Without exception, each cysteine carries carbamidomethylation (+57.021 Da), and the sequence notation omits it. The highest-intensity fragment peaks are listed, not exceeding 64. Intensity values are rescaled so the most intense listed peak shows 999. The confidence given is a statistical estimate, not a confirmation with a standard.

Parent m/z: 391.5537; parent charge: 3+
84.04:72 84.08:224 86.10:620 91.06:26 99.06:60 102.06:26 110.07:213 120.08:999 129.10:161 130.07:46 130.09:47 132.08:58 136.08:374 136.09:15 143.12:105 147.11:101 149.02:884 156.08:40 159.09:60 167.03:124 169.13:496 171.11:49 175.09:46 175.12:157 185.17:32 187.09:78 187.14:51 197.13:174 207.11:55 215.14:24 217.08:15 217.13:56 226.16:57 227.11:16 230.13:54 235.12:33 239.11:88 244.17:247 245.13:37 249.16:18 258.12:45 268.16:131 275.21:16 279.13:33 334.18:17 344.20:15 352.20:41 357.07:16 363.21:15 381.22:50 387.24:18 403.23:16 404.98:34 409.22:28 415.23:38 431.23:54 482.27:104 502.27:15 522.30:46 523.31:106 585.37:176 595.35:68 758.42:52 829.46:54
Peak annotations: 147.11: y1 +K, 244.17: y2 +P, 381.22: y3 +H, 482.27: y4 +T, 595.35: y5 +I, 758.42: y6 +Y, 829.46: y7 +A, 245.13: b2 +FP, 344.20: b3 +V, 415.23: b4 +A, 129.10: y1-H2O, 130.09: y1-NH3, 226.16: y2-H2O, 363.21: y3-H2O, 227.11: b2-H2O, 217.13: a2, 387.24: a4, 143.12: internal VA-CO, 169.13: internal PV-CO, 171.11: internal VA, 187.14: internal IT-CO, 197.13: internal PV, 215.14: internal IT, 235.12: internal HP, 239.11: internal TH, 268.16: internal PVA, 352.20: internal ITH, 431.23: internal PVAY, 84.08: imm K-NH3, 86.10: imm L/I, 110.07: imm H, 120.08: imm F, 136.08: imm Y
Leading candidate: FPVAYITHPK
Confidence in the match: confident, 99%
Modified residues: none | Monoisotopic mass: 1171.6390 Da | Error: +0.2 ppm | Matched intensity: 67% | Observed mass: 1171.639 Da | Residues whose order the peaks leave open: F1-P2

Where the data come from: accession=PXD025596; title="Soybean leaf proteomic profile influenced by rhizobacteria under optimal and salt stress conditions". Sample origin: Glycine max. Sample details: material: leaf; setting: growth chamber, vermiculite; time: 28 days after planting. Proteolysis was carried out with trypsin. Analysis was carried out on Q Exactive HF.